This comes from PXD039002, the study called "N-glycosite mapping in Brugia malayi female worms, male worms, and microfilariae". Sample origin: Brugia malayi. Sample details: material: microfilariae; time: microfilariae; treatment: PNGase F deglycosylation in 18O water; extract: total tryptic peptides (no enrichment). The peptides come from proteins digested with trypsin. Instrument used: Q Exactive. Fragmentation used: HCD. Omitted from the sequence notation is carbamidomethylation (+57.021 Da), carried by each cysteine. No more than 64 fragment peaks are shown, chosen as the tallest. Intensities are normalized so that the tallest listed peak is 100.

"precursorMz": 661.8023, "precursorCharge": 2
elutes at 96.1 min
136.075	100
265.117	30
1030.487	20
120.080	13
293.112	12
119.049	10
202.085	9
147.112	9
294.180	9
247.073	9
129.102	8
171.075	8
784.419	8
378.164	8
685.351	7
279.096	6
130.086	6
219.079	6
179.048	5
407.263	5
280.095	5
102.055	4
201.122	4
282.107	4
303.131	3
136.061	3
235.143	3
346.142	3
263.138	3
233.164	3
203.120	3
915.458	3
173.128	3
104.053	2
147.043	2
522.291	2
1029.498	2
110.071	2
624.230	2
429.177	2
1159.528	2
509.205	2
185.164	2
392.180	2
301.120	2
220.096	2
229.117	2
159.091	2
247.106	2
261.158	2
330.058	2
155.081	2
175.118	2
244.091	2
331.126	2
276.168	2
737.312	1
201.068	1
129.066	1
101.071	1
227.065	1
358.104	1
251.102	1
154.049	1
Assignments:
* 147.112 = y1+
* 294.180 = y2+
* 407.263 = y3+
* 522.291 = y4+
* 685.351 = y5+
* 784.419 = y6+
* 915.458 = y7+
* 1030.487 = y8+
* 1159.528 = y9+
* 293.112 = b2+
* 129.102 = y1-H2O+
* 130.086 = y1-NH3+
* 276.168 = y2-H2O+
* 265.117 = a2+
* 201.122 = internal DI-CO
* 219.079 = internal N[Deamidated]M-CO
* 229.117 = internal DI
* 233.164 = internal IF-CO
* 235.143 = internal VY-CO
* 247.073 = internal N[Deamidated]M
* 251.102 = internal YD-CO
* 261.158 = internal IF
* 263.138 = internal VY
* 279.096 = internal YD
* 346.142 = internal N[Deamidated]MV
* 378.164 = internal VYD
* 392.180 = internal YDI
* 509.205 = internal N[Deamidated]MVY
* 102.055 = immonium E
* 104.053 = immonium M
* 120.080 = immonium F
* 136.075 = immonium Y
Ranking:
* YEN[Deamidated]MVYDIFK: 99%
Formula: C62H87N11O19S | Explained intensity: 77% | Bonds covered: 9 of 9 | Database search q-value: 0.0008 | From protein: Bm10631 (17DIII, Q71TT6) | Species: Brugia malayi